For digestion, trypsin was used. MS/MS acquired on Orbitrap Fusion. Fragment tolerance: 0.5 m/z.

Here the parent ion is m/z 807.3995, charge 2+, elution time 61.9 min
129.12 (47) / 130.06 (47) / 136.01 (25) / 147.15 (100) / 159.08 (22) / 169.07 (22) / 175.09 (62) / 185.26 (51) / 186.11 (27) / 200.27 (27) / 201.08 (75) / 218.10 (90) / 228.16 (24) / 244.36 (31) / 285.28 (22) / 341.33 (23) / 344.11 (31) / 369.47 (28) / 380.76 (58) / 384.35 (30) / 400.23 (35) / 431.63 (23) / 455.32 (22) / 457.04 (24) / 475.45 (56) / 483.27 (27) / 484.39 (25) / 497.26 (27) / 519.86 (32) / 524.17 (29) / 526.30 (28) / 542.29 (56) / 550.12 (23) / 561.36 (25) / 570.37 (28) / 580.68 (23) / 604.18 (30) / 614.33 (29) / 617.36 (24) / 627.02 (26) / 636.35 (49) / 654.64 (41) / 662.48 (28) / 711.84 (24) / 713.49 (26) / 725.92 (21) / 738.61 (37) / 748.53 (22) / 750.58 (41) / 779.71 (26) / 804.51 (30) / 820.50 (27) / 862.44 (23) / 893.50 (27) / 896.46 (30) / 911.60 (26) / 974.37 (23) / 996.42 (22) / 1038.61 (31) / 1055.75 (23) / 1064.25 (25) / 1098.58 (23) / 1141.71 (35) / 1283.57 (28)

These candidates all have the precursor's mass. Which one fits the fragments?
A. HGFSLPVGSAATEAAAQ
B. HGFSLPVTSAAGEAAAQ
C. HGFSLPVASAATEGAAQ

It is C, HGFSLPVASAATEGAAQ.

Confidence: 99%
Peak identities: 129.12 is y1-H2O; 147.15 is y1; 200.27 is y2-H2O; 218.10 is y2; 475.45 is y5; 519.86 is b11^2; 524.17 is b5-H2O; 542.29 is b5; 570.37 is b12^2; 738.61 is b7; 896.46 is b9; 1038.61 is b11